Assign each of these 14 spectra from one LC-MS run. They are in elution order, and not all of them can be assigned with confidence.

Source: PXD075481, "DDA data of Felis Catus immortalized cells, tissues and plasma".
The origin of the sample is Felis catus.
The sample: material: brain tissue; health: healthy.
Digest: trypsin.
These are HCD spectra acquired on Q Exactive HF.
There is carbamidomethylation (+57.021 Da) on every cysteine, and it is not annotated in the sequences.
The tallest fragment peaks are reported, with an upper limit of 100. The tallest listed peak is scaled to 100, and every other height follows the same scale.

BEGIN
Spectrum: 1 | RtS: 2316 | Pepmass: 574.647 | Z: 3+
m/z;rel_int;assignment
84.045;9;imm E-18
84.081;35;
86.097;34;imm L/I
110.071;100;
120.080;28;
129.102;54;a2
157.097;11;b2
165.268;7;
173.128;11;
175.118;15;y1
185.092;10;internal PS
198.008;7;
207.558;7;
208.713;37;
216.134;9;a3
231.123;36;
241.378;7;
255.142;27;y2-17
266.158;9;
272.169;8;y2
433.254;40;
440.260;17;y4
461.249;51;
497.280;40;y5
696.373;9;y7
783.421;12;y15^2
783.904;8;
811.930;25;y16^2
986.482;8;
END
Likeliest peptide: VGSSLRPSLEAQGPAPR - 0.90
Formula: C73H124N24O24 | Matched intensity: 42% | Bond coverage: 7 of 16 | Precursor neutral mass: 1720.919 Da

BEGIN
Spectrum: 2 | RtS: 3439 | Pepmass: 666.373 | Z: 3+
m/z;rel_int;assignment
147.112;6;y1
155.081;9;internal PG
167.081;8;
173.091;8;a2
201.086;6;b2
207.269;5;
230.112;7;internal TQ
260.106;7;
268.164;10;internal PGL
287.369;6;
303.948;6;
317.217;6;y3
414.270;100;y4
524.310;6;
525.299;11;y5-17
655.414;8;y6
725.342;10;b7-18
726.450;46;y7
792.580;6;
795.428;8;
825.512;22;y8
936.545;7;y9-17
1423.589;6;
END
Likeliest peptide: EALEKGDVTTQVALQPGLK - 0.90
Formula: C87H149N23O30 | Matched intensity: 82% | Bond coverage: 7 of 18 | Precursor neutral mass: 1996.097 Da

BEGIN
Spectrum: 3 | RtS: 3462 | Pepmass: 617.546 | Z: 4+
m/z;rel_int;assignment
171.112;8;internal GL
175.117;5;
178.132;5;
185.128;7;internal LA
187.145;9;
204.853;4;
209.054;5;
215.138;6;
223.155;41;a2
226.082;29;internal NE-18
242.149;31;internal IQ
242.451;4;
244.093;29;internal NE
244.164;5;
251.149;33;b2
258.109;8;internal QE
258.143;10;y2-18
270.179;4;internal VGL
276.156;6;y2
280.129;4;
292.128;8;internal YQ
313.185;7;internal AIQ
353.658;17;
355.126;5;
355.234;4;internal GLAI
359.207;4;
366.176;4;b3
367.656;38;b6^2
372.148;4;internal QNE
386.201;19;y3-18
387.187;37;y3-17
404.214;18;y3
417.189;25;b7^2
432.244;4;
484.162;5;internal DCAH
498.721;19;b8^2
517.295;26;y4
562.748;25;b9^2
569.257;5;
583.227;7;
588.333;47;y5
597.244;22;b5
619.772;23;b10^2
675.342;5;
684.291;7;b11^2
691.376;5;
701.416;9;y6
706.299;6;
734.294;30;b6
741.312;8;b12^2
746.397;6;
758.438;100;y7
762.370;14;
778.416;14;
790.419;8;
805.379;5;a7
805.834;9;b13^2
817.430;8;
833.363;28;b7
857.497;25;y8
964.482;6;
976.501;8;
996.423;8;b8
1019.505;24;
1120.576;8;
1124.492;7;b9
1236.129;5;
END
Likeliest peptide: HIDCAHVYQNENEVGLAIQEK - 0.99
Formula: C105H163N31O36S | Matched intensity: 79% | Bond coverage: 17 of 20 | Precursor neutral mass: 2466.155 Da

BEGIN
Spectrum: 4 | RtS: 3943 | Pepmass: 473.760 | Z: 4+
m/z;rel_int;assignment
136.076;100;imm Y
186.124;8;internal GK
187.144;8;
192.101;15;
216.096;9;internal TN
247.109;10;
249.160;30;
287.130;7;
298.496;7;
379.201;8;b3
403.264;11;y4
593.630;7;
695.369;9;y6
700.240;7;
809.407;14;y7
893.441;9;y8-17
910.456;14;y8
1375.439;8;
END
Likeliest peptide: SKYITLIYTNYEAGKK - 0.90
Formula: C88H138N20O26 | Matched intensity: 65% | Bond coverage: 5 of 15 | Precursor neutral mass: 1891.011 Da

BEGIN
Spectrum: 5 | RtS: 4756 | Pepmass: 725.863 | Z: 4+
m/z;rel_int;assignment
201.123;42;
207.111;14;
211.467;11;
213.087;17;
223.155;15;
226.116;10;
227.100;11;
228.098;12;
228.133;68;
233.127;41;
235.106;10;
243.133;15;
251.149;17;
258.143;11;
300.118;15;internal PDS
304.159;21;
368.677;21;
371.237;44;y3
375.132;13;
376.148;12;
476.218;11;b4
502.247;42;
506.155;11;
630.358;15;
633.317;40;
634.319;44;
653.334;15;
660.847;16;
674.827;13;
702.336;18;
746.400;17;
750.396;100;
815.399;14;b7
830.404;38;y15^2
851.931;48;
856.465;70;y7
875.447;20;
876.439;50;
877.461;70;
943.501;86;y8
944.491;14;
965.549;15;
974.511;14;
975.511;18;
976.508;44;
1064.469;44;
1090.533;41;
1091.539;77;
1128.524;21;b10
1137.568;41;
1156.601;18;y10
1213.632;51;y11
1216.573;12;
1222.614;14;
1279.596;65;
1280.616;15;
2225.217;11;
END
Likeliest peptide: SMKEPLEAQNIPDSFGNVSPEMKPVR - 0.90
Formula: C125H202N34O41S2 | Matched intensity: 22% | Bond coverage: 9 of 25 | Precursor neutral mass: 2899.423 Da
Probable co-eluting peptide: VAGMDVELTVEER (2+, m/z 724.36): b3 at 228.133, y2 at 304.159, y5 at 633.317, y6 at 746.400, y8 at 974.511

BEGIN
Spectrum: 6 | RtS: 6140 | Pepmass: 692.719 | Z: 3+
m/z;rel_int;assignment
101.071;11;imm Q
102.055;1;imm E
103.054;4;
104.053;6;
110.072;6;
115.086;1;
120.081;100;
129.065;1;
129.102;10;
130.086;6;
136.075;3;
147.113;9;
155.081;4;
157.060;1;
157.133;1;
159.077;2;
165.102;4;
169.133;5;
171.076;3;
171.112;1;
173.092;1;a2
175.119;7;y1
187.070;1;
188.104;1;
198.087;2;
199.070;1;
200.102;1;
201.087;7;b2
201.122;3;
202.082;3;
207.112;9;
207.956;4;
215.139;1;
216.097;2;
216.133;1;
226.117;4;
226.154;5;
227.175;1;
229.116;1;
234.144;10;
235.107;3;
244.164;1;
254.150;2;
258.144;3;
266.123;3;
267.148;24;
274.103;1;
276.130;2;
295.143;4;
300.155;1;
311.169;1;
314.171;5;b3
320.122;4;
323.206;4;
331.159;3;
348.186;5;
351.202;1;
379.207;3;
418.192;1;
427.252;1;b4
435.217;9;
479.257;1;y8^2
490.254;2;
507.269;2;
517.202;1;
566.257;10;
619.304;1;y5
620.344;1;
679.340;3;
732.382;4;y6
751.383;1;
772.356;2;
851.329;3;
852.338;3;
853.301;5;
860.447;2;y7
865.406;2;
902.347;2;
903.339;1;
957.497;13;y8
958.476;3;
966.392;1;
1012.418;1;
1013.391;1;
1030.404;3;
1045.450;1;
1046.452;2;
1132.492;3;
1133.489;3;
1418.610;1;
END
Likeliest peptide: AELLVVGSPGPVPQLELSDR - 0.90
Formula: C92H154N24O30 | Matched intensity: 14% | Bond coverage: 8 of 19 | Precursor neutral mass: 2075.135 Da

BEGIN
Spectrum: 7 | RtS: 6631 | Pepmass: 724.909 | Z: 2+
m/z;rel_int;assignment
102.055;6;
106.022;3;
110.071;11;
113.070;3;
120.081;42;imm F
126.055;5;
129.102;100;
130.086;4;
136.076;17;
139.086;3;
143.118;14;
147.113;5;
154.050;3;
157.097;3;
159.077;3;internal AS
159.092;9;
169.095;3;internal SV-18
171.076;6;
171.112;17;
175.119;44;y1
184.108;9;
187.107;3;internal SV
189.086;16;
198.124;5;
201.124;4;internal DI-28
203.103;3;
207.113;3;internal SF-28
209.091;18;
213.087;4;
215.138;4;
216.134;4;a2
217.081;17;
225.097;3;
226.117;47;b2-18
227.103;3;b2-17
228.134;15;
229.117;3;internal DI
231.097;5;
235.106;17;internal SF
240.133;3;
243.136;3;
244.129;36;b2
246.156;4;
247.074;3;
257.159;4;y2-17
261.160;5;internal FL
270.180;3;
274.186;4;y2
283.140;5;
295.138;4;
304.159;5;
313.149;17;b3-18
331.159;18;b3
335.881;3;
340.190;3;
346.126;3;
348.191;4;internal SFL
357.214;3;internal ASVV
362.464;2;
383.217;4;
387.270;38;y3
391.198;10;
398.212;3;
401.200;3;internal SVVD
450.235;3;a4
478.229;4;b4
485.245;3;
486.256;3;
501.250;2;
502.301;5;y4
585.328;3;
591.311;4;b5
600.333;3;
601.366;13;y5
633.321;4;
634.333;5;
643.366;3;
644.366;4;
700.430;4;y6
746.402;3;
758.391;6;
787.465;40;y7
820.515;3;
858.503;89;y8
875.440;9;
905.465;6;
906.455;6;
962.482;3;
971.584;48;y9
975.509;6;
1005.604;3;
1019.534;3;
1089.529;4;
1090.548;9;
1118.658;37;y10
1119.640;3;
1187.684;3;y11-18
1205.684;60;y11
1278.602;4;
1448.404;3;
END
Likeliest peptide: DKSFLASVVDIVR - 0.99
Formula: C65H109N17O20 | Matched intensity: 57% | Bond coverage: 11 of 12 | Precursor neutral mass: 1447.803 Da
Probable co-eluting peptide: VAGMDVELTVEER (2+, m/z 724.35): b2 at 171.112, b3 at 228.134, y2 at 304.159, y5 at 633.321, y6 at 746.402, y7 at 875.440

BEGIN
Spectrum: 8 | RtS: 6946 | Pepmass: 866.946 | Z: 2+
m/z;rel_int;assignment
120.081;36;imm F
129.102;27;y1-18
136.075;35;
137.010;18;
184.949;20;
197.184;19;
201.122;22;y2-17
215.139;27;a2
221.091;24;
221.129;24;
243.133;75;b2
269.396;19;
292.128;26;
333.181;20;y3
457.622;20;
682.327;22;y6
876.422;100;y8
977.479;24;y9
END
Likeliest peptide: ELMVALVTPPAMFDAK - 0.90
Formula: C79H129N17O22S2 | Matched intensity: 63% | Bond coverage: 5 of 15 | Precursor neutral mass: 1731.877 Da

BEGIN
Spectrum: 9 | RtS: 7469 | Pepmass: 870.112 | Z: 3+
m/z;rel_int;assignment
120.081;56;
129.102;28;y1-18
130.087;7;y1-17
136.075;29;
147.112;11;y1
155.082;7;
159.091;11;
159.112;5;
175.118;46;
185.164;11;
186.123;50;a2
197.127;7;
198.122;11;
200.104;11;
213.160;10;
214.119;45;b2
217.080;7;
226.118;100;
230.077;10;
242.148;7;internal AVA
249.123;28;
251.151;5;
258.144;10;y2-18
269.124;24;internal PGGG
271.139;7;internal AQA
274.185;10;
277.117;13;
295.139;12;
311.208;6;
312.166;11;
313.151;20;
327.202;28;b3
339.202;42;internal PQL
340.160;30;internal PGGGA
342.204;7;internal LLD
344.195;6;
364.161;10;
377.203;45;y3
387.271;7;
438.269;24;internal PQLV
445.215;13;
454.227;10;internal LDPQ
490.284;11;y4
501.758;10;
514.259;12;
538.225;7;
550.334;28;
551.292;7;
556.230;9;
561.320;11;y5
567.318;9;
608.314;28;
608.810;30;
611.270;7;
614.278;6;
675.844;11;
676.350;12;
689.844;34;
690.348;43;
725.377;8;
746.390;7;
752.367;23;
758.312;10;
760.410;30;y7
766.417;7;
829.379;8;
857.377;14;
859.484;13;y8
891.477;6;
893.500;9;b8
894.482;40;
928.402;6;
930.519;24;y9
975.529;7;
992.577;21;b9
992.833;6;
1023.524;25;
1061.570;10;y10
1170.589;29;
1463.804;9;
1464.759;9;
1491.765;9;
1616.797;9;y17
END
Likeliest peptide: NVLLDPQLVPGGGASEMAVAQALTEK - 0.90
Formula: C113H190N30O38S | Matched intensity: 35% | Bond coverage: 12 of 25 | Precursor neutral mass: 2607.314 Da

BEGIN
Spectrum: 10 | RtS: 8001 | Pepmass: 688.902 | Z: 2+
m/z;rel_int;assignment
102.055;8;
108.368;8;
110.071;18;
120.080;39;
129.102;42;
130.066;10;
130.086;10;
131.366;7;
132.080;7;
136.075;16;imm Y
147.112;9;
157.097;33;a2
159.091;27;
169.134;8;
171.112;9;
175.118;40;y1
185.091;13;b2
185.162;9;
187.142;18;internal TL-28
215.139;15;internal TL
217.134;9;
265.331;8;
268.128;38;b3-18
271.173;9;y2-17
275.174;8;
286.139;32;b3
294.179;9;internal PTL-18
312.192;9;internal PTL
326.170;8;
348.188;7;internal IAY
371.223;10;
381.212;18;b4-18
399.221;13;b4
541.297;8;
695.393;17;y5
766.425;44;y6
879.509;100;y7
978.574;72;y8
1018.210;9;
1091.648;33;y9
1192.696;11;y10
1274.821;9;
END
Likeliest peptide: SPTLVIAYLMLR - 0.99
Formula: C64H109N15O16S | Matched intensity: 66% | Bond coverage: 7 of 11 | Precursor neutral mass: 1375.789 Da

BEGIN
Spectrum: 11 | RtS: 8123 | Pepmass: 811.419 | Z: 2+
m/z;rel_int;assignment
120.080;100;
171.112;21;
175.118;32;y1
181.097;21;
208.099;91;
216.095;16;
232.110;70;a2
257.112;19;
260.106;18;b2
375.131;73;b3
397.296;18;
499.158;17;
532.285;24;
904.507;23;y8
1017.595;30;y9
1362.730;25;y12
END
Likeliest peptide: CVDMVISELISTVR - 0.90
Formula: C68H120N18O23S2 | Matched intensity: 45% | Bond coverage: 5 of 13 | Precursor neutral mass: 1620.823 Da

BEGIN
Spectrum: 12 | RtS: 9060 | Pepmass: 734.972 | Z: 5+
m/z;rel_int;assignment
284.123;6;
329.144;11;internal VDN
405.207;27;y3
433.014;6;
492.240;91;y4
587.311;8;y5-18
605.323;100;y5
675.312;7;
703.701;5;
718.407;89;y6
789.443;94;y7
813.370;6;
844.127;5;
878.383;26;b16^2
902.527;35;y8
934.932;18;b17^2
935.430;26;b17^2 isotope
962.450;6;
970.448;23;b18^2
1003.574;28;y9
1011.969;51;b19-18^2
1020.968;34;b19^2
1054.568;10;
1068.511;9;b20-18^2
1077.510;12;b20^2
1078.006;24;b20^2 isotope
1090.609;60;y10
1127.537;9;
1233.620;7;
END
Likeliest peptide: VEDDHTNKYGTLHGGMIATLVDNVSTLALISTER - 0.90
Formula: C157H256N44O55S | Matched intensity: 92% | Bond coverage: 13 of 33 | Precursor neutral mass: 3669.824 Da

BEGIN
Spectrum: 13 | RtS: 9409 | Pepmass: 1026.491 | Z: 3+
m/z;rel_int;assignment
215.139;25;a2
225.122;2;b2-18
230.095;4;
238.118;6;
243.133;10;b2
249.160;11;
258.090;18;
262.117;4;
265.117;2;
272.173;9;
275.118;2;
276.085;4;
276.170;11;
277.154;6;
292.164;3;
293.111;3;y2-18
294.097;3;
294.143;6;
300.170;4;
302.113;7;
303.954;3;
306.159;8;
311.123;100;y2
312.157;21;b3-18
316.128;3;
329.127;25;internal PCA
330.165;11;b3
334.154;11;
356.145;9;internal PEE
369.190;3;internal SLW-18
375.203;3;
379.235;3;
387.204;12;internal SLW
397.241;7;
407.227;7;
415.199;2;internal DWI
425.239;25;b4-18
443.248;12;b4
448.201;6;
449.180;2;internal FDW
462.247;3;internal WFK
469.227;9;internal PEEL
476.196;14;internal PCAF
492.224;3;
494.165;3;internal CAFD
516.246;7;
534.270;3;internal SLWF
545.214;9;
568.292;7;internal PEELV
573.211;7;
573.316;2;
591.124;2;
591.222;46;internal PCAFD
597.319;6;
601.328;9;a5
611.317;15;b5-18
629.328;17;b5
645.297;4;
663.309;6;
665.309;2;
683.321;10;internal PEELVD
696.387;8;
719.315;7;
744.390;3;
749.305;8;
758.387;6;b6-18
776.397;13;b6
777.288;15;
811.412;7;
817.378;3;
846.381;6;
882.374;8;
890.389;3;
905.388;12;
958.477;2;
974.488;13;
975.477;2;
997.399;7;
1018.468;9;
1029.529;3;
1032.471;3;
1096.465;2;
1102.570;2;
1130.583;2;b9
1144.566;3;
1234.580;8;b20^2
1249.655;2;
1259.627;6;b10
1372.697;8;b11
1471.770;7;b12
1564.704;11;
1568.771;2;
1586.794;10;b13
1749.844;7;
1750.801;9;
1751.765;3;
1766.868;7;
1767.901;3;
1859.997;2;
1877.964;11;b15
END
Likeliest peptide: EISLWFKPEELVDYKPCAFDWIYE - 0.99
Formula: C148H205N29O41S | Matched intensity: 56% | Bond coverage: 13 of 23 | Precursor neutral mass: 3076.451 Da

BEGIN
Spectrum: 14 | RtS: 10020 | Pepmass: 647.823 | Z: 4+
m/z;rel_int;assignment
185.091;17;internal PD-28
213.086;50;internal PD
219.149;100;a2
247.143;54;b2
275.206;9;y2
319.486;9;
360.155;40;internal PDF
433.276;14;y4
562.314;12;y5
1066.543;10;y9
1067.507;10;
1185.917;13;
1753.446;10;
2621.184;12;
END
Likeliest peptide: FVIPDFMSFTSHIDELFESAKK - 0.60; anything else - 0.40
Precursor neutral mass: 2587.263 Da